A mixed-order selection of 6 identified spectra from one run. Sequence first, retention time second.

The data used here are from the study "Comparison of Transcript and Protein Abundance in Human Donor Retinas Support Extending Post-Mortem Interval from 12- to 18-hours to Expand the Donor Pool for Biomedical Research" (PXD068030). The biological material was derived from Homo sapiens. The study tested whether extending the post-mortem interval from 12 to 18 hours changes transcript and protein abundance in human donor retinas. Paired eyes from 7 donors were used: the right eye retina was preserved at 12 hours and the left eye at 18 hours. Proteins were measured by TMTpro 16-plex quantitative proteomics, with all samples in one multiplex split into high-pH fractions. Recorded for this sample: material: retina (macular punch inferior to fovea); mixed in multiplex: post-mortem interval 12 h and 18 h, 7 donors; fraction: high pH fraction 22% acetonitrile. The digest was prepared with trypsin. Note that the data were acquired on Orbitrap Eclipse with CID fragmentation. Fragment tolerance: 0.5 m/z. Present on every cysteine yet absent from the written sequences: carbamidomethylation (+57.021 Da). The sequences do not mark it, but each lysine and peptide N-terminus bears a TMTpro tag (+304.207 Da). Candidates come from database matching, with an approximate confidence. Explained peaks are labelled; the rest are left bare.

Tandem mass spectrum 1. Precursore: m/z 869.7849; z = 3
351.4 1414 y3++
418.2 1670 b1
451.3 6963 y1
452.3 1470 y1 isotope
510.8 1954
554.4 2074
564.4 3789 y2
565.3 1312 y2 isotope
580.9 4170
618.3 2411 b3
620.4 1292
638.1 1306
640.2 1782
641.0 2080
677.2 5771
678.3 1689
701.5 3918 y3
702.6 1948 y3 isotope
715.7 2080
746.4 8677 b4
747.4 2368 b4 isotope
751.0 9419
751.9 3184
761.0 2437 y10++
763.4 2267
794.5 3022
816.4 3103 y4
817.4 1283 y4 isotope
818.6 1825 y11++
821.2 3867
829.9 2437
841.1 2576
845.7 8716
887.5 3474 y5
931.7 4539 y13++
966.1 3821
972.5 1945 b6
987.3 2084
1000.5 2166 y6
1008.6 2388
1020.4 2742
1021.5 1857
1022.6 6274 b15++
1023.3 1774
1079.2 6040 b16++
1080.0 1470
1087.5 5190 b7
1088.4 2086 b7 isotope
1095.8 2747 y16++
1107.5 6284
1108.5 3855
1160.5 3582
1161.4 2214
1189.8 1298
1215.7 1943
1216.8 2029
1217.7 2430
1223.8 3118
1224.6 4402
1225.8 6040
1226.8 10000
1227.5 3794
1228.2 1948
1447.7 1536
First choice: LAEQPEDCTMQLADHIK, almost certain
RT: 63.9 min

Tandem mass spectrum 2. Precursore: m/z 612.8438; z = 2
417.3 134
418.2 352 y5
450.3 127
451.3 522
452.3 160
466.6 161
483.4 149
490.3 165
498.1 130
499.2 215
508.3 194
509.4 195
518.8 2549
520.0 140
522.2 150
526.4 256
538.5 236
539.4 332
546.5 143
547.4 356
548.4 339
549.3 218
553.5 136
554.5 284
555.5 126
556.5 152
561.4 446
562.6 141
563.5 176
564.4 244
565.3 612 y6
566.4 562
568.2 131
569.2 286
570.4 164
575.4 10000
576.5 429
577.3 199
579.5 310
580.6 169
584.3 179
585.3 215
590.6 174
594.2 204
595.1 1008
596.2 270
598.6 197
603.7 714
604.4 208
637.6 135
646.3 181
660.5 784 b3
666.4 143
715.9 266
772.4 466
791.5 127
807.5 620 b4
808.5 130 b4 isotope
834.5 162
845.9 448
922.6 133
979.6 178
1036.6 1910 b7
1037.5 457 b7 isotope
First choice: ELIFDGGLG, almost certain
RT: 84.7 min

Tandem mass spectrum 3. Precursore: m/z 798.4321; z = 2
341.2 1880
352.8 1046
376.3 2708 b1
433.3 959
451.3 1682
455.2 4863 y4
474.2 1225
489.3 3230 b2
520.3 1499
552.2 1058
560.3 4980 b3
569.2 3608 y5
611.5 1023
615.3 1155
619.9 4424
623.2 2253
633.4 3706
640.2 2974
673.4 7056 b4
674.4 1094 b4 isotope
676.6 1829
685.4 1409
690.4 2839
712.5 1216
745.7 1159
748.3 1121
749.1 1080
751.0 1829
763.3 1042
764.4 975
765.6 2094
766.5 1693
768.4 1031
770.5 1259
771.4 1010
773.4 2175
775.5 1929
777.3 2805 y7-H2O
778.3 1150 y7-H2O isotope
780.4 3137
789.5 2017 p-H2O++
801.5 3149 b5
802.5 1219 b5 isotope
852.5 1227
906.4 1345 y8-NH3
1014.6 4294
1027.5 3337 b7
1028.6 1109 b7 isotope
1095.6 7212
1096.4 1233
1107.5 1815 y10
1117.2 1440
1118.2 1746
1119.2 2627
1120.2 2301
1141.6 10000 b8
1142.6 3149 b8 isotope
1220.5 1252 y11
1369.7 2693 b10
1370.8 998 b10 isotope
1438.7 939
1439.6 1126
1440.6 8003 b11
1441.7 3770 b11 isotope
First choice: AIALQPENPMAH, almost certain
RT: 56.7 min

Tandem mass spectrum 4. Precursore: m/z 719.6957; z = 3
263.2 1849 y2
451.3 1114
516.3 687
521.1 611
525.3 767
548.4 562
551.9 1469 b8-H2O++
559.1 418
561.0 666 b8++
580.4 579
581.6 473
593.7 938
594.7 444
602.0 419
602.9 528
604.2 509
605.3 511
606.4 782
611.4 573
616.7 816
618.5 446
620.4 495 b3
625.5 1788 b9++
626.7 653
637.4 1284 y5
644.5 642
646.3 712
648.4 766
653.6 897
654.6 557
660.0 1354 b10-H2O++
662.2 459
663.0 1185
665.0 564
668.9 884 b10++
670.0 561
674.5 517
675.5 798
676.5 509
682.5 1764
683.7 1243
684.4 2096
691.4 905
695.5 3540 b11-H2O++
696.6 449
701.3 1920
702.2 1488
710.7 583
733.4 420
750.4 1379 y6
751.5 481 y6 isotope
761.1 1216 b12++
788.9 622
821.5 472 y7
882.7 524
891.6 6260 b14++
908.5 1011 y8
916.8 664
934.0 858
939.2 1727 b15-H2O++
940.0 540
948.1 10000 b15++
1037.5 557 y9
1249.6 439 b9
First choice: VTDIDNSAESAINM(+15.99)LPF, almost certain
RT: 97.8 min

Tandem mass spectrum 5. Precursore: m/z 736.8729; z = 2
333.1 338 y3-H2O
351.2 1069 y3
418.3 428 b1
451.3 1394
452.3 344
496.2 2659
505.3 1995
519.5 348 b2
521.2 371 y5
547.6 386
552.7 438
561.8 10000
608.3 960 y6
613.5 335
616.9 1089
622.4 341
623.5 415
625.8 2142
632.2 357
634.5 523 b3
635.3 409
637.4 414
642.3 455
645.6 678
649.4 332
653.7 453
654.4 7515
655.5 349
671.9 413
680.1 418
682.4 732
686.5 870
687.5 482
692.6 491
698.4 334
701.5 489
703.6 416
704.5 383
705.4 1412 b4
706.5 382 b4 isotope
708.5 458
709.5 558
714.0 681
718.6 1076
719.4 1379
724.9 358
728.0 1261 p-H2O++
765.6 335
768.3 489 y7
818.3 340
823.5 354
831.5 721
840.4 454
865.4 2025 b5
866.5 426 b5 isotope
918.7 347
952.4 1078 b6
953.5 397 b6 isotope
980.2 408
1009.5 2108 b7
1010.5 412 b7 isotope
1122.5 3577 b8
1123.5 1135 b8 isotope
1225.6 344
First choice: LTDACSGLQGF, almost certain
RT: 74.4 min

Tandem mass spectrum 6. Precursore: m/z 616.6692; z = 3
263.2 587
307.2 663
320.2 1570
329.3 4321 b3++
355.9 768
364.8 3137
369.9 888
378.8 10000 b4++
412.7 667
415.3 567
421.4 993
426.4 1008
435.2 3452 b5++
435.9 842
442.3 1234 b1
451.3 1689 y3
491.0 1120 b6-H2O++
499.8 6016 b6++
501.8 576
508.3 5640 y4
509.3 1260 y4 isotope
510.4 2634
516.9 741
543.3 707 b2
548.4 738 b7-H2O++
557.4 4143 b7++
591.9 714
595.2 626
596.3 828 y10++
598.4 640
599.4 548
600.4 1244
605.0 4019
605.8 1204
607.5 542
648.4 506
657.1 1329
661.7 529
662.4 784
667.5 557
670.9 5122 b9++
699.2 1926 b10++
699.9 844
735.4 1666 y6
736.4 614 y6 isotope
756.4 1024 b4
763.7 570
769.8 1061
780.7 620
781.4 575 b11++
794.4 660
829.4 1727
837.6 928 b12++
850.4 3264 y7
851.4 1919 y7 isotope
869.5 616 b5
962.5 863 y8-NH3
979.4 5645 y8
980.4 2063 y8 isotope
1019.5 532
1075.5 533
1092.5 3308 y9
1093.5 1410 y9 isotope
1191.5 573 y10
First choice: HTNVLEDNIGYLR, almost certain
RT: 54.9 min